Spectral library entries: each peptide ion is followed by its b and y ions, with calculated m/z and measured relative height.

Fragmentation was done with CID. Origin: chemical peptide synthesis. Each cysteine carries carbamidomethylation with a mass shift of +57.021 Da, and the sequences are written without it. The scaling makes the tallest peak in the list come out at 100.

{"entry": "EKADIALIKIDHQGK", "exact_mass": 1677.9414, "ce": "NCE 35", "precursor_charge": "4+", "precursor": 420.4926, "masses": [526.317, 469.775, 561.835, 374.893, 351.213, 474.609, 444.209, 235.130, 413.233, 412.587, 517.307, 618.377, 511.619, 697.363, 628.330, 449.926, 332.193, 349.185, 557.293, 404.240, 605.856, 584.279, 450.930, 371.211, 675.891, 204.134, 157.089, 825.458, 548.342, 491.800, 741.414, 258.145, 147.113, 711.409, 275.824, 279.150, 195.431, 329.182, 166.600, 674.385, 233.126, 328.203, 165.095, 854.498, 775.457], "heights": [100, 51, 36, 34, 25, 24, 16, 12, 12, 11, 9, 7, 6, 6, 5, 5, 5, 4, 4, 3, 3, 3, 3, 2, 2, 2, 2, 2, 1, 1, 1, 1, 1, 1, 1, 1, 1, 1, 1, 1, 1, 1, 1, 1, 1], "assignment": ["y9^2", "y8^2", "y10^2", "y10^3", "y9^3", "y13^3", "b4", "y4^2", "y7^2", "y11^3", "y14^3", "y11^2", "b14^3", "y6", "b6", "b12^3", "y3", "y6^2", "b5", "b11^3", "b11^2", "y5", "y12^3", "b7^2", "y12^2", "y2", "y4^3", "y7", "b10^2", "b9^2", "b7", "b2", "y1", "y13^2", "y7^3", "b5^2", "y5^3", "b3", "y3^2", "b12^2", "y6^3", "b9^3", "b3^2", "b8", "y14^2"]}

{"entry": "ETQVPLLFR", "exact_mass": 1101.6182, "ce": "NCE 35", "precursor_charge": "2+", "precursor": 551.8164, "masses": [645.408, 458.225, 323.208, 322.187, 744.477, 359.156, 435.271, 436.771, 872.535, 175.119, 781.445, 487.295, 231.098, 928.514, 668.361, 372.742, 973.583, 555.277, 548.355], "heights": [100, 12, 10, 8, 6, 4, 3, 3, 3, 1, 1, 1, 1, 1, 1, 1, 1, 1, 1], "assignment": ["y5", "b4", "y5^2", "y2", "y6", "b3", "y3", "y7^2", "y7", "y1", "b7", "y8^2", "b2", "b8", "b6", "y6^2", "y8", "b5", "y4"]}

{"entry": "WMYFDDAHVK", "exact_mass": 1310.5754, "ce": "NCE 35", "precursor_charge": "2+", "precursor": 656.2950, "masses": [994.463, 831.400, 318.127, 684.331, 481.190, 569.304, 497.735, 454.277, 1125.503, 563.255, 1165.477, 1066.409, 743.286, 628.259, 858.313, 383.240, 246.181, 929.350, 533.708, 583.242, 342.669, 416.203, 285.156], "heights": [100, 37, 18, 13, 12, 7, 6, 6, 5, 5, 5, 4, 3, 3, 2, 2, 2, 1, 1, 1, 1, 1, 1], "assignment": ["y8", "y7", "b2", "y6", "b3", "y5", "y8^2", "y4", "y9", "y9^2", "b9", "b8", "b5", "b4", "b6", "y3", "y2", "b7", "b8^2", "b9^2", "y6^2", "y7^2", "y5^2"]}

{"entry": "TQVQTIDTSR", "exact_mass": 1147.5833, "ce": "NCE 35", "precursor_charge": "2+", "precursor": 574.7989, "masses": [919.484, 820.416, 230.114, 692.357, 478.226, 329.182, 591.310, 363.199, 457.241, 671.372, 558.288, 460.246, 786.399, 262.151, 524.275, 887.447, 974.479, 175.119, 410.712, 296.158, 1047.543], "heights": [100, 58, 49, 44, 34, 23, 18, 11, 10, 10, 9, 6, 5, 3, 3, 2, 1, 1, 1, 1, 1], "assignment": ["y8", "y7", "b2", "y6", "y4", "b3", "y5", "y3", "b4", "b6", "b5", "y8^2", "b7", "y2", "y9^2", "b8", "b9", "y1", "y7^2", "y5^2", "y9"]}

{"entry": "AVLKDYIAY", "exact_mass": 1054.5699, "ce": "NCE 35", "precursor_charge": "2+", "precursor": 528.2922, "masses": [874.503, 803.466, 182.081, 253.118, 885.472, 437.755, 772.388, 690.382, 171.113, 443.239, 402.237, 284.197, 366.202, 412.292, 644.293, 492.774, 345.695, 984.540, 529.266, 206.650, 264.163], "heights": [100, 65, 39, 31, 27, 20, 7, 5, 5, 3, 2, 2, 2, 2, 1, 1, 1, 1, 1, 1, 1], "assignment": ["b8", "b7", "y1", "y2", "y7", "b8^2", "y6", "b6", "b2", "y7^2", "b7^2", "b3", "y3", "b4", "y5", "y8^2", "b6^2", "y8", "y4", "b4^2", "b5^2"]}

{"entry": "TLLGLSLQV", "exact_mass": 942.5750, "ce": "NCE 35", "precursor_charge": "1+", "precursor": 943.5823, "masses": [826.503, 698.445, 729.451, 585.361, 616.366, 498.329, 385.245, 559.345, 446.261, 842.535, 359.229, 328.223], "heights": [100, 43, 36, 19, 16, 14, 4, 3, 3, 2, 1, 1], "assignment": ["b8", "b7", "y7", "b6", "y6", "b5", "b4", "y5", "y4", "y8", "y3", "b3"]}

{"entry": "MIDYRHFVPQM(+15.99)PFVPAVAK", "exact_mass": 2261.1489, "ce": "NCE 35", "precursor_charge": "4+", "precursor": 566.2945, "masses": [478.893, 717.836, 644.319, 828.498, 485.308, 584.377, 552.299, 414.753, 429.882, 593.290, 560.267, 839.897, 679.323, 731.445, 528.618, 488.270, 889.431, 682.343, 706.022, 650.360, 243.158, 511.244, 649.320, 792.424, 523.222, 766.363, 482.229, 360.159, 673.349, 245.132, 1062.519, 600.826, 388.255, 580.289, 723.894, 218.150, 408.695, 387.195, 340.165, 870.474, 366.226, 963.451, 317.218, 272.799, 816.382, 975.533, 1023.010, 1058.529, 194.631, 1009.519], "heights": [100, 64, 46, 44, 30, 29, 29, 23, 18, 14, 12, 11, 9, 8, 7, 6, 6, 6, 5, 5, 4, 4, 3, 3, 3, 3, 3, 2, 2, 2, 2, 2, 2, 1, 1, 1, 1, 1, 1, 1, 1, 1, 1, 1, 1, 1, 1, 1, 1, 1], "assignment": ["b11^3", "b11^2", "b10^2", "y8", "y5", "y6", "y10^2", "y8^2", "b10^3", "b14^3", "b13^3", "b13^2", "b5", "y7", "y14^3", "y9^2", "b14^2", "b17^3", "b18^3", "y12^2", "y5^2", "b12^3", "b16^3", "y14^2", "b4", "b12^2", "b7^2", "b3", "y17^3", "b2", "b8", "y11^2", "y4", "b9^2", "y13^2", "y2", "b6^2", "b9^3", "b5^2", "y15^2", "y7^2", "b7", "y3", "b6^3", "b6", "y9", "b17^2", "b18^2", "y4^2", "y17^2"]}

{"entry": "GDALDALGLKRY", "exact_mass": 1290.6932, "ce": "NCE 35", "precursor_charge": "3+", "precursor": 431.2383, "masses": [468.269, 560.330, 524.811, 173.056, 555.817, 410.756, 182.081, 244.093, 357.177, 617.843, 318.695, 749.467, 472.204, 338.182, 290.184, 636.383, 543.241, 466.277, 233.642, 169.595, 579.361, 713.346, 656.325], "heights": [100, 67, 46, 8, 7, 6, 6, 6, 5, 4, 2, 1, 1, 1, 1, 1, 1, 1, 1, 1, 1, 1, 1], "assignment": ["y8^2", "y10^2", "y9^2", "b2", "b11^2", "y7^2", "y1", "b3", "b4", "y11^2", "y5^2", "y6", "b5", "y2", "y4^2", "y5", "b6", "y3", "y3^2", "y2^2", "y4", "b8", "b7"]}

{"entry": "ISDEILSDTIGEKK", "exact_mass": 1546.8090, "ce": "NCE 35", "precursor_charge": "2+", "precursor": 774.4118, "masses": [990.547, 877.463, 675.404, 717.870, 674.354, 445.193, 1103.631, 558.277, 790.430, 616.840, 461.272, 873.420, 671.361, 275.208, 574.356, 1347.700, 1273.616, 1232.673, 974.468, 552.319, 1087.552, 316.150, 758.393, 495.777, 1434.732, 1144.573, 1401.711, 404.250, 439.235, 701.359, 395.719], "heights": [100, 86, 48, 41, 29, 28, 27, 26, 21, 21, 13, 10, 10, 8, 7, 6, 6, 5, 5, 4, 4, 4, 3, 2, 2, 2, 2, 1, 1, 1, 1], "assignment": ["y9", "y8", "y6", "y13^2", "y12^2", "b4", "y10", "b5", "y7", "y11^2", "y4", "b8", "b6", "y2", "y5", "y12", "b12", "y11", "b9", "y10^2", "b10", "b3", "b7", "y9^2", "y13", "b11", "b13", "y3", "y8^2", "b13^2", "y7^2"]}

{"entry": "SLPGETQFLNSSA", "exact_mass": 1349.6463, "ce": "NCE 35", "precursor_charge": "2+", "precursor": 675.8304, "masses": [867.421, 638.314, 484.240, 491.246, 973.499, 713.346, 378.162, 766.373, 1087.542, 585.288, 860.415, 355.198, 264.119, 1053.485, 996.463, 1174.574, 201.123, 1150.537, 298.176], "heights": [100, 55, 51, 48, 33, 20, 19, 18, 17, 13, 12, 11, 9, 8, 7, 4, 3, 3, 2], "assignment": ["y8", "y6", "b5", "y5", "b9", "b7", "y4", "y7", "b10", "b6", "b8", "b4", "y3", "y10", "y9", "b11", "b2", "y11", "b3"]}